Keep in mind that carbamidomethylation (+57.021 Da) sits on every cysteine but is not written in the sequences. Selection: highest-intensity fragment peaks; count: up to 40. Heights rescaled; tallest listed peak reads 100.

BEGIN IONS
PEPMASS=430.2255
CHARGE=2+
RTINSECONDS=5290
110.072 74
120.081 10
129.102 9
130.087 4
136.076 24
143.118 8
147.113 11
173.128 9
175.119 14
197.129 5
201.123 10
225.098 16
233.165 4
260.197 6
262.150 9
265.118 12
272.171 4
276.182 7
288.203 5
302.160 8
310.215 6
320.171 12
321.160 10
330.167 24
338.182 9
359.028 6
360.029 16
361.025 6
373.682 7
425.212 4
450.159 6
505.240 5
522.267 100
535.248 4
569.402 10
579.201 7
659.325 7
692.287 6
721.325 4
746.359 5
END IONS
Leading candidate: LSHPSYR 99%
Modified residues: none
Chemical formula: C38H58N12O11
Calculated mass: 858.4348 Da
Precursor mass error: +1.9 ppm
Share of listed intensity explained: 63%
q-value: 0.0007
Source protein: Dynamin-1 (DNM1, Q05193)
Protein positions: 260-266
Organism: Homo sapiens
Observed mass: 858.436 Da
Specificity: one end was not made by the enzyme
Order not fixed by the main ion series: none
Peak labels:
| m/z | ion |
|---|---|
| 110.072 | immonium H |
| 136.076 | immonium Y |
| 173.128 | a2 |
| 175.119 | y1 |
| 201.123 | b2 |
| 225.098 | internal SH |
| 320.171 | b3-H2O |
| 330.167 | y5++ |
| 338.182 | b3 |
| 373.682 | y6++ |
| 425.212 | y3 |
| 505.240 | y4-NH3 |
| 522.267 | b5 |
| 659.325 | y5 |
| 746.359 | y6 |

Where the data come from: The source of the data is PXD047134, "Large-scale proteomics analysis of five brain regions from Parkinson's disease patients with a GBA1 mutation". The origin of the sample is Homo sapiens. The sample: material: brain tissue; clinical group: control. The protease here was trypsin. Which instrument and fragmentation? Q Exactive HF and HCD.